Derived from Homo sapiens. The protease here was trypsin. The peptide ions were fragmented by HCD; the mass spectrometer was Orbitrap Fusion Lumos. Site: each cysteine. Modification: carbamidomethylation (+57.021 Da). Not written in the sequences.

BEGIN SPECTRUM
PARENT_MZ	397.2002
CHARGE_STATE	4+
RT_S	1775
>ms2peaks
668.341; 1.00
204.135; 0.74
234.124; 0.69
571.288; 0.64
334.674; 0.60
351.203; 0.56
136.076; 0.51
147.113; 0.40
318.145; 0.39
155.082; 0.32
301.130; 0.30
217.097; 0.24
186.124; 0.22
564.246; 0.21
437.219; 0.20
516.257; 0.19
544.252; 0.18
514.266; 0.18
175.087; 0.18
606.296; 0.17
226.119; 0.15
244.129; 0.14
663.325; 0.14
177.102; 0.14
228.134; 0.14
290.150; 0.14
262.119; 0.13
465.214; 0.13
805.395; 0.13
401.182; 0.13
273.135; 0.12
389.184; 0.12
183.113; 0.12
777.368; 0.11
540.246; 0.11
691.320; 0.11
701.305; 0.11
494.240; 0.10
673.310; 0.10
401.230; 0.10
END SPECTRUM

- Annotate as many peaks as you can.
  y6	668.341
y2	204.135
internal-NF-CO	234.124
y5	571.288
y6 2+	334.674
y3	351.203
imm(Y)	136.076
y1	147.113
internal-PGY	318.145
internal-PG	155.082
internal-YH	301.130
y2-H2O	186.124
internal-DKYH	544.252
y4	514.266
y10 2+	606.296
internal-DK	244.129
b2	228.134
internal-NF	262.119
internal-PGYF	465.214
y7	805.395
internal-YH-CO	273.135

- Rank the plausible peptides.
  INFDKYHPGYFGK
Assignment confidence: 0.99

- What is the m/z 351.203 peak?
  Ion y3 is the peak at m/z 351.203: the last 3 residues (FGK), charge 1+.

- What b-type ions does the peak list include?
  b2.

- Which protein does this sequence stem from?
  Large ribosomal subunit protein uL15 (RPL27A, P46776), residues 43 to 55.

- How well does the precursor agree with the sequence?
  theoretical_mz=397.2004; error=-0.5 ppm.